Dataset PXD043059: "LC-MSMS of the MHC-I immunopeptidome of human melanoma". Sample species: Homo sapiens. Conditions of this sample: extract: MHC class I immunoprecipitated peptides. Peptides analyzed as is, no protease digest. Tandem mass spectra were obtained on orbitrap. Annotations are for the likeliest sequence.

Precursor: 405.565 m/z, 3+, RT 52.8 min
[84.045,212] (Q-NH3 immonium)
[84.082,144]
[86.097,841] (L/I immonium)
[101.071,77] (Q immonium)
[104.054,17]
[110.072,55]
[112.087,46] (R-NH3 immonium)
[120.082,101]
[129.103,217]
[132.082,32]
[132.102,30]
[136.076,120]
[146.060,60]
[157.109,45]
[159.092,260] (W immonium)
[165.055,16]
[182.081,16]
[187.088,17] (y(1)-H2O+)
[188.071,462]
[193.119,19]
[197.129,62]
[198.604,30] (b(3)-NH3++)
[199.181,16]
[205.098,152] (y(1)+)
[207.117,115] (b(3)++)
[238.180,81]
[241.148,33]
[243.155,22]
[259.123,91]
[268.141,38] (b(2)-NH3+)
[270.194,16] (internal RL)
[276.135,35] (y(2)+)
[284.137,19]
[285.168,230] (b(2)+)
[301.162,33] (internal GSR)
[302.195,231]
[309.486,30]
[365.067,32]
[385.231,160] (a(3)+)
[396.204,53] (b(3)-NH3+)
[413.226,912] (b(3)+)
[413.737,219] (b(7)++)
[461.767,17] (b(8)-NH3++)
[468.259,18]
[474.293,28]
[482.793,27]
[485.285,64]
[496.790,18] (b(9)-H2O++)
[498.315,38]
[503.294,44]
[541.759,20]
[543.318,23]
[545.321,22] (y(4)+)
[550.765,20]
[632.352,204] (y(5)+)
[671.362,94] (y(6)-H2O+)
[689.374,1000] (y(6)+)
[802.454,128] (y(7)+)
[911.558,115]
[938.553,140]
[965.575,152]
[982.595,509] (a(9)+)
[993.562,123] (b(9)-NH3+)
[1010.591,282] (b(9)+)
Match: RQQLGSRLAW
ID confidence: almost certain, 99%
PTMs: none
Molecular formula: C53H87N19O14
Monoisotopic mass: 1213.6680 Da
Share of listed intensity explained: 69%
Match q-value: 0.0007
Observed mass: 1213.673 Da